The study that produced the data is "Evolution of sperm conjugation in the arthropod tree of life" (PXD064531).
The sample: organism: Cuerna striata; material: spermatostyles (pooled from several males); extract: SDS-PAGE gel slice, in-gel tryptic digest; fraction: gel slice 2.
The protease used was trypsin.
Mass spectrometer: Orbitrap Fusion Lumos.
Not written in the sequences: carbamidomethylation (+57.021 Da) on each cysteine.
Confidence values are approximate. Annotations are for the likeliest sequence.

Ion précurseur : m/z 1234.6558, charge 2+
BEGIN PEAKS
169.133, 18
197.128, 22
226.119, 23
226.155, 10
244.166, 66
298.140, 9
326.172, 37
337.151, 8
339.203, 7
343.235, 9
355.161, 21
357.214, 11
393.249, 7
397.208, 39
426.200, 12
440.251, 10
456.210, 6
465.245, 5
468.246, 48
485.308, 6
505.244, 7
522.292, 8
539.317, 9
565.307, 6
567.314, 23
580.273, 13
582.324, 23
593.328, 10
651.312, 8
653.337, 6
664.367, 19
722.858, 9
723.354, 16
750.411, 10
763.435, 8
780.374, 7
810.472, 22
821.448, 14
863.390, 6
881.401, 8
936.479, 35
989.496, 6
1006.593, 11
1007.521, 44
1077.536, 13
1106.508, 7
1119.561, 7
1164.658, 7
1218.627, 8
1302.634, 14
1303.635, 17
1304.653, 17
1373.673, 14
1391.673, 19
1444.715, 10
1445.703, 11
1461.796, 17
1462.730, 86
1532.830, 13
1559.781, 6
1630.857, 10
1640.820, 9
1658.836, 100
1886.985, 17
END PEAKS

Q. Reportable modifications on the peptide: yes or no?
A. Negative.

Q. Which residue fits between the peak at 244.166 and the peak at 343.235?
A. The peaks are 99.069 apart, matching valine (V) with residue mass 99.068.

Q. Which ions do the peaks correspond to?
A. 244.17: y2 | 343.24: y3 | 485.31: y5 | 810.47: y8 | 1006.59: y10 | 1164.66: y12 | 1461.80: y15 | 1532.83: y16 | 1886.99: y20 | 357.21: b3 | 582.32: b5 | 750.41: b7 | 821.45: b8 | 936.48: b9 | 1007.52: b10 | 1304.65: b13 | 1391.67: b14 | 1462.73: b15 | 1559.78: b16 | 1658.84: b17 | 226.16: y2-H2O | 339.20: b3-H2O | 1373.67: b14-H2O | 1444.72: b15-H2O | 1445.70: b15-NH3 | 722.86: b15-H2O++ | 723.35: b15-NH3++ | 1640.82: b17-H2O | 169.13: internal-PV-CO | 197.13: internal-PV | 226.12: internal-PQ | 298.14: internal-APE | 326.17: internal-VEP | 337.15: internal-EPQ-H2O | 355.16: internal-EPQ | 393.25: internal-PVPV | 397.21: internal-PVEA | 426.20: internal-PAADA | 456.21: internal-PEASA | 465.25: internal-PQPAA | 468.25: internal-PVEAA | 522.29: internal-PVPVE | 567.31: internal-PVEAAV | 580.27: internal-PQPAAD | 593.33: internal-PVPVEA

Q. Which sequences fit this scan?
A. KVEPQPAADAPEASAPVPVEAAVPK, firm

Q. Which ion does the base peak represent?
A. m/z 1658.836: b17, the first 17 residues (KVEPQPAADAPEASAPV), charge 1+.

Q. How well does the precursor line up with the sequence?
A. The mass error is +0.5 ppm, as the calculated m/z is 1234.6552.